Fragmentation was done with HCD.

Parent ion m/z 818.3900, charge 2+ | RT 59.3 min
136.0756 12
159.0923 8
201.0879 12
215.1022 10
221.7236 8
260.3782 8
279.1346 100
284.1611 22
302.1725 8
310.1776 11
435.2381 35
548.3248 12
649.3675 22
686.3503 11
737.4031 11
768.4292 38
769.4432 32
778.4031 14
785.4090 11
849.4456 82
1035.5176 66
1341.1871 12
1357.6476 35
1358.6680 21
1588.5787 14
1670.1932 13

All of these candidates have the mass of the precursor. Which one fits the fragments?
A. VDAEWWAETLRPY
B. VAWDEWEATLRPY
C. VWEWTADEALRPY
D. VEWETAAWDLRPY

Option A, VDAEWWAETLRPY. Matched b and y ions per candidate: 9 for A, 7 for B, 5 for C and 4 for D.

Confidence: 0.90
Peak annotations:
ion	m/z
imm(Y)	136.08
imm(W)	159.09
internal AE	201.09
b(2)	215.10
y(2)	279.13
y(3)	435.24
y(4)	548.32
y(5)	649.37
y(6)	778.40
y(7)	849.45
y(8)	1035.52
b(11)	1357.65